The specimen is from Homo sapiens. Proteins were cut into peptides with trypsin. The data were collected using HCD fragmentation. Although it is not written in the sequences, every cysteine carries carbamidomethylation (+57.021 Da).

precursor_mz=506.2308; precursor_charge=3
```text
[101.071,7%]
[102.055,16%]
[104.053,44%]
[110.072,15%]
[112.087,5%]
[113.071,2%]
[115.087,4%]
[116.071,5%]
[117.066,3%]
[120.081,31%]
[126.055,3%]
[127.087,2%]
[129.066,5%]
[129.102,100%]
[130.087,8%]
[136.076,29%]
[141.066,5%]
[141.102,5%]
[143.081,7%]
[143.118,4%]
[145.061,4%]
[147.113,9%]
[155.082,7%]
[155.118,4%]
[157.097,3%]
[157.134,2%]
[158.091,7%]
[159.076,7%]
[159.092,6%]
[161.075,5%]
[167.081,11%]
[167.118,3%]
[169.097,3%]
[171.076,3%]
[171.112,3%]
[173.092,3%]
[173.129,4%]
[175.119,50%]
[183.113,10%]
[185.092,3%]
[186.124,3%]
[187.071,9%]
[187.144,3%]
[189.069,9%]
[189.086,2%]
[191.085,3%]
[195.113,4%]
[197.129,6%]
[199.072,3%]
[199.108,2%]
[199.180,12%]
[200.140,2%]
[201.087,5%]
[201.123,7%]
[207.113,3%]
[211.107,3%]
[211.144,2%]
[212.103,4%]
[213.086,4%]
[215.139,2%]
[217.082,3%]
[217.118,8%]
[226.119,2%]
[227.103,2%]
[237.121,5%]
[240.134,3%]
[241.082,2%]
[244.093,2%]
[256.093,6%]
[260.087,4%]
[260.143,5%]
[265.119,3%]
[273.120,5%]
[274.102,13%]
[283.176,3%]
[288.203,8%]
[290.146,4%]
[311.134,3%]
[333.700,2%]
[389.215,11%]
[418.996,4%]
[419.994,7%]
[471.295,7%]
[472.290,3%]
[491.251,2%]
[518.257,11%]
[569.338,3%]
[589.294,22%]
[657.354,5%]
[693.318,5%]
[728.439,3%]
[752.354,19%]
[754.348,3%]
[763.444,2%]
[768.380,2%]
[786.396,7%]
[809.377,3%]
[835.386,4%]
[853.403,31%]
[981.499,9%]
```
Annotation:
| m/z | ion |
|---|---|
| 175.119 | y1 +R |
| 290.146 | y2 +D |
| 389.215 | y3 +V |
| 195.113 | y3(2+) |
| 518.257 | y4 +E |
| 589.294 | y5 +A |
| 752.354 | y6 +Y |
| 853.403 | y7 +T |
| 981.499 | y8 +K |
| 491.251 | y8(2+) |
| 693.318 | y12(2+) |
| 189.069 | b2 +MG |
| 158.091 | y1-NH3 |
| 273.120 | y2-NH3 |
| 835.386 | y7-H2O |
| 161.075 | a2 |
| 256.093 | internal GES-H2O |
| 274.102 | internal GES |
| 102.055 | immonium E |
| 104.053 | immonium M |
| 112.087 | immonium R-NH3 |
| 136.076 | immonium Y |
Peptide candidates:
1) MGESMKTYAEVDR - almost certain, 99%
Mods: none; Monoisotopic mass: 1515.6698 Da; Error: +0.5 ppm; Protein: Formin-binding protein 1 (FNBP1, Q96RU3); Location: 227-239; Species: Homo sapiens; Measured neutral mass: 1515.671 Da; Residues whose order the peaks leave open: E3-M5